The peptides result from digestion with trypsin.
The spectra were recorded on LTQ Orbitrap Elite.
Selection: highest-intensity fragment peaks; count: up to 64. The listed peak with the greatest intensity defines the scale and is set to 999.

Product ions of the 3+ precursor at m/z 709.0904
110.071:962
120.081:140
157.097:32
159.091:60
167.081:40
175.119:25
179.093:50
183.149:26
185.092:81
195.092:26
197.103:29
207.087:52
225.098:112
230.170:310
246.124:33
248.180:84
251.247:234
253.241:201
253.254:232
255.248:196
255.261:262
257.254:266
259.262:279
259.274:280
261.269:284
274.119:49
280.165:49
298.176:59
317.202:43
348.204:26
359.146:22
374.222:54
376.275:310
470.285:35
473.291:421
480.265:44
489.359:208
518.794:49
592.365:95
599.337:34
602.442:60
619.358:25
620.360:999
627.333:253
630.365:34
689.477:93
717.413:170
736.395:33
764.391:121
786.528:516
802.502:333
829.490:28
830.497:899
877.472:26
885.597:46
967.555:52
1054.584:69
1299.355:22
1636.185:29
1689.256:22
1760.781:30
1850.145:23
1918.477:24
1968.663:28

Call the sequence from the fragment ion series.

The precursor ion at m/z 709.0904 carries charge 3+, so its neutral mass is 2124.249 Da.

We read the y series from the C-terminus, starting from water plus a proton (19.018):
y1 376.275: +357.257 = K(+229.16)
y2 489.359: +113.084 = L/I
y3 602.442: +113.083 = L/I
y4 689.477: +87.035 = S
y5 786.528: +97.051 = P
y6 885.597: +99.069 = V
Interval from the last y ion to the full peptide (MH+): 1239.66 = residues not identified by this step

b-ion ladder, read starting at the N-terminus, from a single proton (1.007):
b1 317.202: +316.195 = S with the terminal +229.16
b2 374.222: +57.020 = G
b3 473.291: +99.069 = V
b4 620.360: +147.069 = F
b5 717.413: +97.053 = P
b6 830.497: +113.084 = L/I
b7 967.555: +137.058 = H
b8 1054.584: +87.029 = S

Between the cleavages of b 1054.584 and y 885.597, by the precursor mass: 186.08 = W

[TMT6plex]-SGVFPLHSWVPSIIK[TMT6plex] is the matched peptide, and its calculated mass is 2124.250 Da. Note that the steps do not separate L from I.

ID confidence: secure
Peak annotations: 110.071 [H immonium] | 120.081 [F immonium] | 157.097 [internal GV] | 159.091 [W immonium] | 167.081 [internal PS-H2O] | 185.092 [internal PS] | 197.103 [internal HS-CO] | 207.087 [internal HS-H2O] | 225.098 [internal HS] | 230.170 [intact tag] | 246.124 [internal SW-CO] | 274.119 [internal SW] | 280.165 [internal PSI-H2O] | 298.176 [internal PSI] | 317.202 [b1] | 348.204 [internal PLH] | 374.222 [b2] | 376.275 [y1] | 473.291 [b3] | 489.359 [y2] | 518.794 [b8-H2O^2] | 592.365 [a4] | 602.442 [y3] | 620.360 [b4] | 689.477 [y4] | 717.413 [b5] | 786.528 [y5] | 802.502 [a6] | 830.497 [b6] | 885.597 [y6] | 967.555 [b7] | 1054.584 [b8]